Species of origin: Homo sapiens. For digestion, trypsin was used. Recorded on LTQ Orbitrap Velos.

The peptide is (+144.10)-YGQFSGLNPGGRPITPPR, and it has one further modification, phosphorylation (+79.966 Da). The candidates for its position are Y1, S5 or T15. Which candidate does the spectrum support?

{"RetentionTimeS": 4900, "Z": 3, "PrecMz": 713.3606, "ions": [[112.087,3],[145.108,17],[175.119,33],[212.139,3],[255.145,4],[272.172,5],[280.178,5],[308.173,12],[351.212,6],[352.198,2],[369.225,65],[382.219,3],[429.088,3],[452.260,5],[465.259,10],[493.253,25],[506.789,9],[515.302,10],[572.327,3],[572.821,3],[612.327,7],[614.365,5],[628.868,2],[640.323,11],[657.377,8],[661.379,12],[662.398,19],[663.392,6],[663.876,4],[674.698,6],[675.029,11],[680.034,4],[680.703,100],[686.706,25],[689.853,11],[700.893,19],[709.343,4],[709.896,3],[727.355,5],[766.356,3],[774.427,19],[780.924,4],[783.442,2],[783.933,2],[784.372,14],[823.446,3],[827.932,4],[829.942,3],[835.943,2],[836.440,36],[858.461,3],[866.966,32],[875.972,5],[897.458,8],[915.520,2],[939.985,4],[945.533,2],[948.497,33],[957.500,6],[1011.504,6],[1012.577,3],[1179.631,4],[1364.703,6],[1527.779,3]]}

Site assignment: T15 ((+144.10)-YGQFSGLNPGGRPIT(+79.97)PPR). Looking at b12++ at 689.853, b6 at 784.372 and b7 at 897.458, the match is with T15, not with S5. With the modification on T15 there is a fit to b1 at 308.173, b3 at 493.253 and b6 at 784.372; with it on Y1 there is not.

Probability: 99%
Explained peaks:
imm R-NH3: 112.087
whole tag: 145.108
y1: 175.119
y2-NH3: 255.145
y2: 272.172
a1: 280.178
b1: 308.173
y3-H2O: 351.212
y3-NH3: 352.198
y3: 369.225
y4-H3PO4: 452.260
a3: 465.259
b3: 493.253
y10-H3PO4++: 515.302
y11-H3PO4++: 572.327
y11-H3PO4++ 13C: 572.821
a4: 612.327
y12-H3PO4++: 628.868
b4: 640.323
y13-H3PO4++: 657.377
y6-H3PO4: 662.398
y6-H3PO4 13C: 663.392
precursor-H3PO4+++: 680.703
b12++: 689.853
y14-H3PO4++: 700.893
b5-H2O: 709.343
b5: 727.355
y15-H3PO4++: 774.427
b6: 784.372
b15-H3PO4++: 836.440
y17-H3PO4++: 866.966
b7: 897.458
b8: 1011.504